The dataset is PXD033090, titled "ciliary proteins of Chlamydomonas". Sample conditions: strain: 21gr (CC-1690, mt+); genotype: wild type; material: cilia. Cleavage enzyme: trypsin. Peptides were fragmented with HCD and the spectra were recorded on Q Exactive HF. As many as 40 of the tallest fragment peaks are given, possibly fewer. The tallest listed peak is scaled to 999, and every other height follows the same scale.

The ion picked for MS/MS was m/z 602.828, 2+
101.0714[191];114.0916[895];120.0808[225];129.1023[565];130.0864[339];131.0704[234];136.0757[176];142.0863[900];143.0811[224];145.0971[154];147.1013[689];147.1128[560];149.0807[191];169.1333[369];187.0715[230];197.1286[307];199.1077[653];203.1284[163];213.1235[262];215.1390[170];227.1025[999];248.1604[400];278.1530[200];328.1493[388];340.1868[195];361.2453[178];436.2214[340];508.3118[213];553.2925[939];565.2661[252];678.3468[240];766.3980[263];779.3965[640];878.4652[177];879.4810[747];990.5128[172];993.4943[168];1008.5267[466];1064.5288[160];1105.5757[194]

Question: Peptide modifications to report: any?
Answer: No, there is none to report.

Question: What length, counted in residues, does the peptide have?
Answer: 10 residues.

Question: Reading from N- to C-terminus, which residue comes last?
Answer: It is lysine (K).

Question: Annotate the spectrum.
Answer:
147.1128  y1
248.1604  y2
361.2453  y3
508.3118  y4
766.3980  y6
879.4810  y7
1008.5267  y8
1105.5757  y9
553.2925  y9++
197.1286  b2
129.1023  y1-H2O
130.0864  y1-NH3
990.5128  y8-H2O
169.1333  a2
340.1868  internal PEL
120.0808  immonium F

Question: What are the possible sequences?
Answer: VPELEEFLTK
Certainty: almost certain

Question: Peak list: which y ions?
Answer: y1, y2, y3, y4, y6, y7, y8 and y9.